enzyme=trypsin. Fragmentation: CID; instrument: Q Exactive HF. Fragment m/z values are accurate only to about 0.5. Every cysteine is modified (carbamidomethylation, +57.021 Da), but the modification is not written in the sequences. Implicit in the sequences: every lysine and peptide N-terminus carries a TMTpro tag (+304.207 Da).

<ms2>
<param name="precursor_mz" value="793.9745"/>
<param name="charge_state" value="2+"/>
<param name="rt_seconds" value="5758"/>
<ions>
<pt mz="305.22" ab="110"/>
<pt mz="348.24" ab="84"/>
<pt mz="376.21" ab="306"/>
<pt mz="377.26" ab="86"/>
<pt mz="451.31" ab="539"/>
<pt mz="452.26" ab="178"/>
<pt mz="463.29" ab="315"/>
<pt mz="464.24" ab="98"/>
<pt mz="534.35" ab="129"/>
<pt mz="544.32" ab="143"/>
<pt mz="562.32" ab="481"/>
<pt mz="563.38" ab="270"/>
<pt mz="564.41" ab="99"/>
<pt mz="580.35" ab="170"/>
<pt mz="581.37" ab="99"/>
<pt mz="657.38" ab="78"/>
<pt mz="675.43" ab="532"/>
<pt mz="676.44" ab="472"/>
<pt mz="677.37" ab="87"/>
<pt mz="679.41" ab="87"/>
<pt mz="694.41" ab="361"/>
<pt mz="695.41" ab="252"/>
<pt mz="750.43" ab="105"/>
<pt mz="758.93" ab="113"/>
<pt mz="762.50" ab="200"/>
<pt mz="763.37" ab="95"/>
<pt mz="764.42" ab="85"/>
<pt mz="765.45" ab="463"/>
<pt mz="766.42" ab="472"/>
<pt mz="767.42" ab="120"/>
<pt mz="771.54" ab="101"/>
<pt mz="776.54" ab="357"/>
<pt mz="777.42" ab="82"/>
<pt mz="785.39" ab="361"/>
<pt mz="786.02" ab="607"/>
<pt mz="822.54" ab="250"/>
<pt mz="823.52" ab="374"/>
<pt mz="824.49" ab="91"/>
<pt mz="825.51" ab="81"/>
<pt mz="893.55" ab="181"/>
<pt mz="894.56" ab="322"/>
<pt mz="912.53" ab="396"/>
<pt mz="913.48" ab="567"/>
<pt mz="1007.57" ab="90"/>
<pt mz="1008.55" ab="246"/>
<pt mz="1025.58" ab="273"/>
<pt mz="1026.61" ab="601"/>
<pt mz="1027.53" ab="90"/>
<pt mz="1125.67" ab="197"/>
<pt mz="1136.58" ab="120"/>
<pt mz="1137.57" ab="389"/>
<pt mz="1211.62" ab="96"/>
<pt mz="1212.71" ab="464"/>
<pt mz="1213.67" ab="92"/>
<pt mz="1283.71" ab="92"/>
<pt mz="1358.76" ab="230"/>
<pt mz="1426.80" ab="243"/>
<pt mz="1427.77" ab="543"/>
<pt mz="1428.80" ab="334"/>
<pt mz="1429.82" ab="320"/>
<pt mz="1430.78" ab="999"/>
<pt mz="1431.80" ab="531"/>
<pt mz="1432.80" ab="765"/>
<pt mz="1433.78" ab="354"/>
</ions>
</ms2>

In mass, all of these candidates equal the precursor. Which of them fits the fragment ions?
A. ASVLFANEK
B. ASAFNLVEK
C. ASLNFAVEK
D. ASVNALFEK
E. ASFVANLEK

Candidate A, ASVLFANEK.

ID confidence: 99%
Peaks accounted for:
| m/z | ion |
|---|---|
| 348.24 | a1 |
| 376.21 | b1 |
| 377.26 | b1+i |
| 451.31 | y1 |
| 452.26 | y1+i |
| 463.29 | b2 |
| 464.24 | b2+i |
| 534.35 | a3 |
| 544.32 | b3-H2O |
| 562.32 | b3 |
| 580.35 | y2 |
| 657.38 | b4-H2O |
| 675.43 | b4 |
| 694.41 | y3 |
| 765.45 | y4 |
| 822.54 | b5 |
| 893.55 | b6 |
| 912.53 | y5 |
| 1007.57 | b7 |
| 1008.55 | y6-NH3 |
| 1025.58 | y6 |
| 1136.58 | b8 |
| 1211.62 | y8 |